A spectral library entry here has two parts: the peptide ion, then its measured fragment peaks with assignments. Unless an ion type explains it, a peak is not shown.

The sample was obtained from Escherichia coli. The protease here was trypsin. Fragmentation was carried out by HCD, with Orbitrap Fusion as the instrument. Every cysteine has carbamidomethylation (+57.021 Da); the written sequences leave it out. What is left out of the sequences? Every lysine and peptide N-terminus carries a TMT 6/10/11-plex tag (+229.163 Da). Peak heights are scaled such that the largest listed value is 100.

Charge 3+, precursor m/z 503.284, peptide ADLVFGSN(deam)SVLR
120.081 100 immonium F
158.092 7 y1-NH3
175.119 26 y1
177.102 6 int. FG-CO
205.097 9 int. FG
271.176 10 y2-NH3
288.203 10 y2
358.190 7 y7-H2O^2
387.271 10 y3
474.303 70 y4
501.327 15 a3
589.329 30 y5
628.392 89 b4
676.361 22 y6
715.372 11 y7-H2O
733.382 43 y7
880.451 23 y8
Certainty: 0.99

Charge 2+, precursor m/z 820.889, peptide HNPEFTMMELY
120.081 2 immonium F
136.075 3 immonium Y
182.081 6 y1
233.095 5 int. TM
235.093 2 int. MM-CO
261.090 9 int. ME
263.088 3 int. MM
295.165 5 y2
339.240 2 a1
367.235 10 b1
374.172 3 int. PEF
427.724 30 b5^2
453.283 2 a2
464.250 3 b2-NH3
469.243 100 b6-H2O^2
478.248 34 b6^2
481.278 28 b2
534.763 7 b7-H2O^2
543.768 6 b7^2
679.378 2 a4
707.372 15 b4
826.446 4 a5
854.440 10 b5
937.477 13 b6-H2O
955.487 15 b6
1058.532 3 a7
1068.516 4 b7-H2O
1086.526 12 b7
1189.572 2 a8
1217.565 4 b8
1346.610 5 b9
Certainty: 0.99

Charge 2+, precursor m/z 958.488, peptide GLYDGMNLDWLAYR
136.075 27 immonium Y
158.092 12 y1-NH3
159.091 48 immonium W
175.119 56 y1
207.112 11 int. AY-CO
228.134 8 int. NL
235.107 8 int. AY
272.175 10 int. WL-CO
274.118 5 int. DW-CO
300.170 11 int. WL
302.113 5 int. DW
321.155 21 y2-NH3
338.182 13 y2
343.161 6 int. NLD
371.207 8 int. WLA
372.287 41 a2
392.192 10 y3-NH3
400.282 42 b2
409.219 12 y3
415.196 5 int. LDW
522.303 9 y4
535.351 10 a3
563.345 24 b3
678.371 61 b4
708.382 100 y5
735.393 22 b5
838.438 9 a6
866.433 18 b6
980.476 22 b7
1093.560 5 b8
1208.587 41 b9
1209.589 58 b9 M+1
1238.597 33 y10
Certainty: 0.99